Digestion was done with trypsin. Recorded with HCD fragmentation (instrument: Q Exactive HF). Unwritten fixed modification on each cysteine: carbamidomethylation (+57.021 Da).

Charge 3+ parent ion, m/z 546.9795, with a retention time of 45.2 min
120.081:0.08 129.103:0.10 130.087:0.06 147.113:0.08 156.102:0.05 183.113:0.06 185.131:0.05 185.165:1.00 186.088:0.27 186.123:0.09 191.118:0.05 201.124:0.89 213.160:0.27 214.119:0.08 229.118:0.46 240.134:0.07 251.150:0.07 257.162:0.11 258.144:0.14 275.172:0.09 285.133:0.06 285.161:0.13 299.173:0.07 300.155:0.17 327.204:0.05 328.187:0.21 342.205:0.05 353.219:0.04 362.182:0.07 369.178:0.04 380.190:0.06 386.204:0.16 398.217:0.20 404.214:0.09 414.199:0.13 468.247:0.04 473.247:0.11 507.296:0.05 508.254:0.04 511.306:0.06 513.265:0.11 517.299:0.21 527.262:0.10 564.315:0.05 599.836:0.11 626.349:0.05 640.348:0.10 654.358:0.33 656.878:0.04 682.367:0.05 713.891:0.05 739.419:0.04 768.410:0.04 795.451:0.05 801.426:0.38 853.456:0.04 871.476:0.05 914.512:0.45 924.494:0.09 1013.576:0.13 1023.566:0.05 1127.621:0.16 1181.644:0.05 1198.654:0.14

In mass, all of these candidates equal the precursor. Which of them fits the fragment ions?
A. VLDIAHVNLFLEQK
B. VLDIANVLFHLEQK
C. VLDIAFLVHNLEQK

It's B: VLDIANVLFHLEQK. The number of matched b and y ions is 11 for A, 17 for B and 12 for C.

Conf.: 99%
Fragment assignments:
120.081: imm F
129.103: y(1)-H2O+
130.087: y(1)-NH3+
147.113: y(1)+
185.131: int IA
185.165: a(2)+
186.088: int AN
186.123: int NV-CO
201.124: int LD-CO
213.160: b(2)+
214.119: int NV
229.118: int LD
251.150: int HL
257.162: y(2)-H2O+
258.144: y(2)-NH3+
275.172: y(2)+
285.133: int FH
299.173: int IAN
300.155: int DIA
327.204: int NVL
328.187: b(3)+
342.205: int LDI
386.204: y(3)-H2O+
398.217: int LFH
404.214: y(3)+
414.199: int DIAN
507.296: y(8)++
508.254: int HLEQ
511.306: int LFHL
517.299: y(4)+
527.262: int FHLE
564.315: y(9)++
599.836: y(10)++
626.349: b(6)+
654.358: y(5)+
713.891: y(12)++
801.426: y(6)+
914.512: y(7)+
1013.576: y(8)+
1127.621: y(9)+
1181.644: y(10)-NH3+
1198.654: y(10)+